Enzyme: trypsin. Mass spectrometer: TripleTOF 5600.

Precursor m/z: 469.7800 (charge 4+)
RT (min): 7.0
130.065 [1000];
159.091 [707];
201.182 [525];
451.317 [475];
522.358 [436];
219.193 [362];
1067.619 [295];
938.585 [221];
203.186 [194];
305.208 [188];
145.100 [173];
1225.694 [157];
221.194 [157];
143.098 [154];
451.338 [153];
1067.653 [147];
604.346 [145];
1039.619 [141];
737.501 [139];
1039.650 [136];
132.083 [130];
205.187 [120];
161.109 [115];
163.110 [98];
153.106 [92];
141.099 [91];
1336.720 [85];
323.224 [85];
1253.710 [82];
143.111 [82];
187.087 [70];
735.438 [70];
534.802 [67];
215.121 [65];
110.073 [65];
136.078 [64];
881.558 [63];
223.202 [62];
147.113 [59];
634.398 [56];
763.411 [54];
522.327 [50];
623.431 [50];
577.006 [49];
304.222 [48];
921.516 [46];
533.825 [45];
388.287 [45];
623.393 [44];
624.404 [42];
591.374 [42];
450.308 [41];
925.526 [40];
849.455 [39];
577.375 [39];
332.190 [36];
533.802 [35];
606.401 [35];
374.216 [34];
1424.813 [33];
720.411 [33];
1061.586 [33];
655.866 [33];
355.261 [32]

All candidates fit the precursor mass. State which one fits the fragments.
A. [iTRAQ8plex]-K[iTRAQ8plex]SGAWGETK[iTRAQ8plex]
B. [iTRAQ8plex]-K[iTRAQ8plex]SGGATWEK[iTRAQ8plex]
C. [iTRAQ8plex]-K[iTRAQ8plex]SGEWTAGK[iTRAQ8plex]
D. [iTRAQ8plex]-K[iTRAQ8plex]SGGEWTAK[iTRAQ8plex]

Answer: D, [iTRAQ8plex]-K[iTRAQ8plex]SGGEWTAK[iTRAQ8plex].

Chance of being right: 99%
Annotation:
451.32 y1
522.36 y2
623.39 y3
737.50 b1
881.56 b3
938.59 b4
1067.62 b5
1253.71 b6
921.52 y5-NH3
1336.72 b7-H2O
1039.62 a5
1225.69 a6
159.09 imm W
305.21 cleaved tag